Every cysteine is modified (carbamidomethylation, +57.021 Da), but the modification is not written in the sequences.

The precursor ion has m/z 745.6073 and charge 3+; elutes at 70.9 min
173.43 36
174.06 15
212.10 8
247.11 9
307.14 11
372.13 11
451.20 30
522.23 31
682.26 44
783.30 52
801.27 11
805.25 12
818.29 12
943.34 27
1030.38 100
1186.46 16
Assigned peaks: {"b1": 174.06, "PN internal": 212.10, "y2": 307.14, "PNC internal": 372.13, "y4": 451.20, "y5": 522.23, "y6": 682.26, "y7": 783.30, "y8": 943.34, "y9": 1030.38, "y11": 1186.46}
Peptide: (ac)-MDPNCSCAAGVSCTCAGSCK
Assignment confidence: good, 90%
Chemical formula: C82H135N27O34S6; Error: +0.5 ppm; Protein: Metallothionein-1F (MT1F, P04733)

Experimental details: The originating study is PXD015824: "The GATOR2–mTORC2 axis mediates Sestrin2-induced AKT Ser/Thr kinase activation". Species of origin: Homo sapiens. The sample: strain: HepG2; material: cell lysate; extract: anti-Flag pull-down; time: 24 h after adenovirus. The digesting enzyme was trypsin. Instrument = Orbitrap Fusion; fragmentation = HCD.